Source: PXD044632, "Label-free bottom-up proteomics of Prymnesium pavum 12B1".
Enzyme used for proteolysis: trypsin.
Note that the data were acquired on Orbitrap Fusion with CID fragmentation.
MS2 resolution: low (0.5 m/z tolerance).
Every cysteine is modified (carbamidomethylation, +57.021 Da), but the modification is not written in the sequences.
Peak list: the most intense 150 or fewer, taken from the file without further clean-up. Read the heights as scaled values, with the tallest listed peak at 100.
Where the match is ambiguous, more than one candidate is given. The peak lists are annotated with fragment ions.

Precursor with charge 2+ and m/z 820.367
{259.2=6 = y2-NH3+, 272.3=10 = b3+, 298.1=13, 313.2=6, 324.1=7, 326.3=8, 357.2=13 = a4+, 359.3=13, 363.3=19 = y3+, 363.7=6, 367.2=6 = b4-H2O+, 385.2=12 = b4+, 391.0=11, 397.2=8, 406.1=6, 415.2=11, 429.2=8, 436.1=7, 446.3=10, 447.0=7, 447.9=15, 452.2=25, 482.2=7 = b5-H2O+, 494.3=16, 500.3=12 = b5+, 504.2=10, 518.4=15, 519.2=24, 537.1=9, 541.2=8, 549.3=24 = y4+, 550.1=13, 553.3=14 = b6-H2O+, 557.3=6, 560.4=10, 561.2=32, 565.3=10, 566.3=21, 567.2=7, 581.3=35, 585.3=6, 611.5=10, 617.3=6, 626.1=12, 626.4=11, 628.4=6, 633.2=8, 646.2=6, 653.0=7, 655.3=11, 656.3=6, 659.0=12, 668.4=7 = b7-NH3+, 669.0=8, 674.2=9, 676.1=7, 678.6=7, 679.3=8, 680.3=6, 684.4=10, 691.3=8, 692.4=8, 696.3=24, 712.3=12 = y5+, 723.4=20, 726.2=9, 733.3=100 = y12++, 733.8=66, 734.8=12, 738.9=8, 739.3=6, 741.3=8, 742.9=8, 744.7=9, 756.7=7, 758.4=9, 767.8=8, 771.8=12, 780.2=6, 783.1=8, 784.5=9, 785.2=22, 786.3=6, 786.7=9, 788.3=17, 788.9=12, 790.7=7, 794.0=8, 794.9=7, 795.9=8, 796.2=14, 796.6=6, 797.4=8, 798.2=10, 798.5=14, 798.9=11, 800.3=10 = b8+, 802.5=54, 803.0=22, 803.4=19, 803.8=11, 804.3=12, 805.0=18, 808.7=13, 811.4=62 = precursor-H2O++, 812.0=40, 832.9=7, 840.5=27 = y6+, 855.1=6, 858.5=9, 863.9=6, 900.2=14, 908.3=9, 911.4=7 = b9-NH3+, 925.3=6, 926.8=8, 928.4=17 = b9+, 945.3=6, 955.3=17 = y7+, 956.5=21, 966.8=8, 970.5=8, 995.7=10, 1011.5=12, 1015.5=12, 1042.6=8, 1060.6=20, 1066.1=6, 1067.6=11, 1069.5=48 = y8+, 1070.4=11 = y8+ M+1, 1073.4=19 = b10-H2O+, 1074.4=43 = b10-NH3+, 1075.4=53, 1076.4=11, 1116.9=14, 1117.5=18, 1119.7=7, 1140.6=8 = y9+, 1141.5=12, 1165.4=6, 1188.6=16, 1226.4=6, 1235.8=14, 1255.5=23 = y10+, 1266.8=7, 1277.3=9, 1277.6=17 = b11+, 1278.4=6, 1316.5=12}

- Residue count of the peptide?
  It contains 14 residues.

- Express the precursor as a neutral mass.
  Taking the proton mass 1.00728 off the m/z and then multiplying by 2 gives 1638.719 Da.

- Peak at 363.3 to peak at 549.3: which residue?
  The gap is 186.0, which matches tryptophan (W), residue mass 186.1.

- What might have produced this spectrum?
  - SSPLDANDQYWSTR 99%

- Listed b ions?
  b3, b4, b5, b8, b9 and b11.

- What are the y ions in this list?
  y3, y4, y5, y6, y7, y8, y9, y10 and y12.

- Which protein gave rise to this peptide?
  Hexosyltransferase (AB1Y20_010824, A0AB34ISX4), residues 297 to 310.

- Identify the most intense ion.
  It is y12++ at m/z 733.3: the last 12 residues (PLDANDQYWSTR), charge 2+.